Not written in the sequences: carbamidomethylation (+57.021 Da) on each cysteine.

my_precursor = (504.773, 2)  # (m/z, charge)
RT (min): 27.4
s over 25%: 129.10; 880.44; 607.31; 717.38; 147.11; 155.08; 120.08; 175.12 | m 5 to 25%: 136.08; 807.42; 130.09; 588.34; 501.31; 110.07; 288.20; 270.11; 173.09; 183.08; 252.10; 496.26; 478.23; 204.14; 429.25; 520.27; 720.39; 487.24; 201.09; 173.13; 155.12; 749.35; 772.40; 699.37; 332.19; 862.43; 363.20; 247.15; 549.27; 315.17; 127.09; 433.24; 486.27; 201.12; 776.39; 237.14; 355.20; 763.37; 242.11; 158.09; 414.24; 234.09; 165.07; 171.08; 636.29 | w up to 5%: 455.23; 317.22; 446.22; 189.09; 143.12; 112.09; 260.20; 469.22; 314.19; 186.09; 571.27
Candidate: KYESPSGIK, 99%
PTMs: none; Theoretical neutral mass: 1007.5288 Da; Matched intensity: 41%; Cleavages seen: 7 of 8; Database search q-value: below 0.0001; Precursor neutral mass: 1007.531 Da
Ions assigned:
147.11: y1
260.20: y2
317.22: y3
501.31: y5
588.34: y6
717.38: y7
880.44: y8
749.35: b7
862.43: b8
129.10: y1-18
130.09: y1-17
699.37: y7-18
496.26: precursor-17^2+
242.11: int. PSG
355.20: int. PSGI
136.08: immonium Y

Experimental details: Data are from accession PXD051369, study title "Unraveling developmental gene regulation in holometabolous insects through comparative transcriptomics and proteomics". The sample was obtained from Bombyx mori. Sample details: material: whole animal; time: pupa, day 3 post-pupation; stage: pupa. Digestion enzyme: trypsin. The instrument was Orbitrap Exploris 480, and the fragmentation method was HCD.